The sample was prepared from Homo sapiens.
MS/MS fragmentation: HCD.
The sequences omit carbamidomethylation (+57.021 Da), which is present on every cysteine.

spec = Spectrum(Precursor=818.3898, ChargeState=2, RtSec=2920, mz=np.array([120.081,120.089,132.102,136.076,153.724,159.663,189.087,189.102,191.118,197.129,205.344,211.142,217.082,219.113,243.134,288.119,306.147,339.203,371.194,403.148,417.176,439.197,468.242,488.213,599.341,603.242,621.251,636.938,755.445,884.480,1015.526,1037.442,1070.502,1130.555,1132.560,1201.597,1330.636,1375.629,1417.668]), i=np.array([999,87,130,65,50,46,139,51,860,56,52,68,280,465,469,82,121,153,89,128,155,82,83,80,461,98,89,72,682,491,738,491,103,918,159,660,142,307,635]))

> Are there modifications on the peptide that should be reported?
No, none.

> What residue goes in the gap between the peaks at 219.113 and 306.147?
The step is 87.034; serine (S) has residue mass 87.032 and matches it.

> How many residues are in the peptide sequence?
It has 14 residues.

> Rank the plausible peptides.
1. AFSEADMERPLQEL: 0.99

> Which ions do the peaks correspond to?
mz,ion
132.102,y1
599.341,y5
755.445,y6
884.480,y7
1015.526,y8
1130.555,y9
1201.597,y10
1330.636,y11
1417.668,y12
219.113,b2
306.147,b3
621.251,b6
1037.442,b9
1375.629,b12
243.134,y2-H2O
371.194,y3-H2O
417.176,b4-H2O
488.213,b5-H2O
603.242,b6-H2O
191.118,a2
189.087,SE-CO internal
217.082,SE internal
288.119,SEA internal
339.203,PLQ internal
403.148,SEAD internal
120.081,immonium F